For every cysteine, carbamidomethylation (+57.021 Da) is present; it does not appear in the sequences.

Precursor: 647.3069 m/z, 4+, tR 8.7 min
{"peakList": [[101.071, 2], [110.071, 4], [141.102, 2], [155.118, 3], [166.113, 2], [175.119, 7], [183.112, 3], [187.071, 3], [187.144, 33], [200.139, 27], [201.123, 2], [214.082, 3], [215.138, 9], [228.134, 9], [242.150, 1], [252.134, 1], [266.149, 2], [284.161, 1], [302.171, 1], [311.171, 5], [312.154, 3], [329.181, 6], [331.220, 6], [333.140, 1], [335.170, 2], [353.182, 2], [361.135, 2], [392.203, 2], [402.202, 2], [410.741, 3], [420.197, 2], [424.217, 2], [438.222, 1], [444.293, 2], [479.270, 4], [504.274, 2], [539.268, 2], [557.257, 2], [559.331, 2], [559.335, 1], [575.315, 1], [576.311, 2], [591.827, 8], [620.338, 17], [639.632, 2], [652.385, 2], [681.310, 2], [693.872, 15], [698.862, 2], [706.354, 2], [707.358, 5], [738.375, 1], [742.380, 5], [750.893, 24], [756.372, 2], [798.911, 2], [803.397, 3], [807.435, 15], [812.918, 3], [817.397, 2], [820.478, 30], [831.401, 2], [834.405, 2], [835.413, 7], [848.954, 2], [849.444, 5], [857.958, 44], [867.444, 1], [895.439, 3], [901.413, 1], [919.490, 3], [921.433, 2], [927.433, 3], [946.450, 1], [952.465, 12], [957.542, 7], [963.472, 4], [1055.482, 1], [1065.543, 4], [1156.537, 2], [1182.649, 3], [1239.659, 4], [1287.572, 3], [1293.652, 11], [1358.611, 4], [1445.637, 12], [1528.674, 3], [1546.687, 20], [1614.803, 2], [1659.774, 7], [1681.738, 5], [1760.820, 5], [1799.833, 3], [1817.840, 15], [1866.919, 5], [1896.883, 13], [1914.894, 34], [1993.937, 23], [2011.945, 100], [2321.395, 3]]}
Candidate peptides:
- TLSSGEPPGTLTSAMTHDEDLDRR | 0.99
Theoretical neutral mass: 2585.2028 Da | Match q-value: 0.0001 | Measured neutral mass: 2585.198 Da
Marked peaks: 110.07 = imm. H, 166.11 = y(2)++, 175.12 = y(1), 183.11 = LS-H2O internal, 187.07 = GE internal, 187.14 = a(2), 201.12 = LS internal, 215.14 = b(2), 252.13 = PPG internal, 284.16 = b(3)-H2O, 302.17 = b(3), 331.22 = y(2), 353.18 = PPGT internal, 361.14 = SSGE internal, 402.20 = y(6)++, 557.26 = b(6)-H2O, 559.33 = y(4), 803.40 = y(6), 927.43 = b(10), 1055.48 = y(8), 1156.54 = y(9), 1287.57 = y(10), 1358.61 = y(11), 1445.64 = y(12), 1528.67 = y(13)-H2O, 1546.69 = y(13), 1659.77 = y(14), 1760.82 = y(15), 1799.83 = y(16)-H2O, 1817.84 = y(16), 1896.88 = y(17)-H2O, 1914.89 = y(17), 1993.94 = y(18)-H2O, 2011.95 = y(18)

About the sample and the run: Sample details: material: cells. Peptides were produced with trypsin as the protease. Analysis was carried out on Orbitrap Fusion Lumos.